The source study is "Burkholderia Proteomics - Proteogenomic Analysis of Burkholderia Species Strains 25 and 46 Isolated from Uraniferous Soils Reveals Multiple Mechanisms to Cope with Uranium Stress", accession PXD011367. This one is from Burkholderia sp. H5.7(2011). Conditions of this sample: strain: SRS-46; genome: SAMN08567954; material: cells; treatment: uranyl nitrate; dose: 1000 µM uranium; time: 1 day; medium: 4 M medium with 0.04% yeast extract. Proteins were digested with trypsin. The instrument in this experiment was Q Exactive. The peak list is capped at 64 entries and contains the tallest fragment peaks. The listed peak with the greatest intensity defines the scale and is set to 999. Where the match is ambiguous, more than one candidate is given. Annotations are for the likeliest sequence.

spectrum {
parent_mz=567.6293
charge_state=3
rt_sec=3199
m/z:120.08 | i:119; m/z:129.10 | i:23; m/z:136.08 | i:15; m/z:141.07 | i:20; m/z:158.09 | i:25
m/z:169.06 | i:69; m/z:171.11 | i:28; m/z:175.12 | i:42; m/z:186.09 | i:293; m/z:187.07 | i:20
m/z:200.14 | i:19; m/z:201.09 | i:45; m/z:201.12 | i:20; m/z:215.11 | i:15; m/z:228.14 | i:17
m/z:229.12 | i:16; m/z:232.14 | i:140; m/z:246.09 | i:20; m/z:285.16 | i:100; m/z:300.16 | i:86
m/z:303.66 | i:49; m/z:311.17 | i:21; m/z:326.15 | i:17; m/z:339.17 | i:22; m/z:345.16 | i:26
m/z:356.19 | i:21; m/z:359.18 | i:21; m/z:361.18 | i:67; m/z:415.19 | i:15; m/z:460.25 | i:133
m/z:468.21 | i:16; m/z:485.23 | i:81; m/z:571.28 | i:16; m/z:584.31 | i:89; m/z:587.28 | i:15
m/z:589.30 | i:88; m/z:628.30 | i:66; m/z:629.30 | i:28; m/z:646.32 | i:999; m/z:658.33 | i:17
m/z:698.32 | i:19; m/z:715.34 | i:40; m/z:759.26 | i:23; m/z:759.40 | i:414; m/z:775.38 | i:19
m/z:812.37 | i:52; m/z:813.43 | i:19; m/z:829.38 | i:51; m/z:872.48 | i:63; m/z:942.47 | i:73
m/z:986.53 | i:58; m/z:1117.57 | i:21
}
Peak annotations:
y1: 175.12
y2: 232.14
y3: 361.18
y4: 460.25
y5: 589.30
y6: 646.32
y7: 759.40
y8: 872.48
y9: 986.53
y10: 1117.57
b2: 186.09
b3: 285.16
b4: 356.19
b5: 485.23
b6: 584.31
b7: 715.34
b8: 829.38
b9: 942.47
y2-17: 215.11
y5-18: 571.28
y6-18: 628.30
y6-17: 629.30
b2-17: 169.06
b4-17: 339.17
b5-17: 468.21
b7-17: 698.32
b8-17: 812.37
a2: 158.09
int(VA): 171.11
int(GE): 187.07
int(NI-28): 200.14
int(AE): 201.09
int(EV-28): 201.12
int(NI): 228.14
int(EV): 229.12
int(MN): 246.09
int(VAE): 300.16
int(VMN): 345.16
int(MNI): 359.18
Call: ANVAEVMNIIGEVEGR
Match probability: 0.99
Modified residues: none; Elemental formula: C71H121N21O25S; Precursor error: +5.7 ppm; Intensity explained: 90%